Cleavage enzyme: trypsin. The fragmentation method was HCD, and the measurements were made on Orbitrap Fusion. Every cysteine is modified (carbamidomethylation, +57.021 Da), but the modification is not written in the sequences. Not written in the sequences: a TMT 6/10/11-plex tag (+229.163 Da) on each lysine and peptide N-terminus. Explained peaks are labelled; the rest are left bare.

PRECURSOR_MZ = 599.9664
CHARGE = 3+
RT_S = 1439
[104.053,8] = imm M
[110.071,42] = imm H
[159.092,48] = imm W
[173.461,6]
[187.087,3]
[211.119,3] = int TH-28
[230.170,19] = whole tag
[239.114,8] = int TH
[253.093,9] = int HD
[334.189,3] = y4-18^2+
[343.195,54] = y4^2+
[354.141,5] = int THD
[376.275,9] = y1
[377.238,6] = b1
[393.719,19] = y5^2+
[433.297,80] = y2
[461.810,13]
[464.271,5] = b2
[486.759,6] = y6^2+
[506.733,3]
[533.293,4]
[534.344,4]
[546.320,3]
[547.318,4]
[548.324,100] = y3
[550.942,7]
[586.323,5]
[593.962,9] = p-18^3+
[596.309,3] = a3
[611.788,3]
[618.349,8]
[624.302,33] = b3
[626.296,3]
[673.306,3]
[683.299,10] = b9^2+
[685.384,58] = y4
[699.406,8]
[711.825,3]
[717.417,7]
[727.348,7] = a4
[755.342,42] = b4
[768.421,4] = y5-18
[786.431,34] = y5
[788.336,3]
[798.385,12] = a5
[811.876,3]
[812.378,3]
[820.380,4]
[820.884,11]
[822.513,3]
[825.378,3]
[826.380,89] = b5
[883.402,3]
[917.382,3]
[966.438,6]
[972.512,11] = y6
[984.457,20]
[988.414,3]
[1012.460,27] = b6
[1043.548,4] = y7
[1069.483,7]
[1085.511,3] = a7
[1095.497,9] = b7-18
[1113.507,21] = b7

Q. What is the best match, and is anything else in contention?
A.
#1 FSCMAWTHDGK (99%)